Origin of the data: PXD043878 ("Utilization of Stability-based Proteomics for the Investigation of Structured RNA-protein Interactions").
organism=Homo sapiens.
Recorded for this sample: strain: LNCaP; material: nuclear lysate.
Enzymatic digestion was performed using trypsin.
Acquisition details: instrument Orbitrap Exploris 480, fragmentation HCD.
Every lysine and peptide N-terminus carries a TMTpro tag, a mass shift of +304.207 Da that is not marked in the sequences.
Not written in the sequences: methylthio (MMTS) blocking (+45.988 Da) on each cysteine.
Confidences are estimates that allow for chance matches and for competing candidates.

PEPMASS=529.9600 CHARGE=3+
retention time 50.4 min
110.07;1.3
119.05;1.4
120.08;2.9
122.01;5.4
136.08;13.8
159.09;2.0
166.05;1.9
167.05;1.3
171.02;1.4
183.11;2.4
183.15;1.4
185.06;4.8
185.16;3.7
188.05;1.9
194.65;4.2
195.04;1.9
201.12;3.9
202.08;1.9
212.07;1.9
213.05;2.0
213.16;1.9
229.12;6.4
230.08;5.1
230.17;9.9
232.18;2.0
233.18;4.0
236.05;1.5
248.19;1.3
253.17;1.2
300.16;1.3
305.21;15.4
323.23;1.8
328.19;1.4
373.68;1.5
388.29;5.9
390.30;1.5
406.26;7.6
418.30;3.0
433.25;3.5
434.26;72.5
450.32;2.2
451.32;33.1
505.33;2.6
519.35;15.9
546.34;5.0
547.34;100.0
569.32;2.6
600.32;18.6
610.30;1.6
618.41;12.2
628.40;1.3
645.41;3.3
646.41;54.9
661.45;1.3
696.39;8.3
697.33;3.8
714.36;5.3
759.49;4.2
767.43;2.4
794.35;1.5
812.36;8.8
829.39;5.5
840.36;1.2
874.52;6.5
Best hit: ELVLDNCK
Confidence: 99%
Chemical formula: C56[13C]14H120N12[15N]4O20S2 | Calculated monoisotopic mass: 1586.8657 Da | Protein match: Acidic leucine-rich nuclear phosphoprotein 32 family member B (ANP32B, Q92688) | Residues: 21-28 | Protein's organism: Homo sapiens | Order taken from the database: none
Peak assignments:
547.34 b2
434.26 b1
646.41 b3
451.32 y1
600.32 y2
519.35 a2
305.21 tag ion
618.41 a3
812.36 y4-NH3
406.26 a1
874.52 b5
229.12 internal LD
829.39 y4
714.36 y3
230.08 internal DN
759.49 b4
201.12 internal LD-CO
697.33 y3-NH3
185.16 internal LV-CO
213.16 internal LV
202.08 internal DN-CO
328.19 internal VLD
628.40 b3-H2O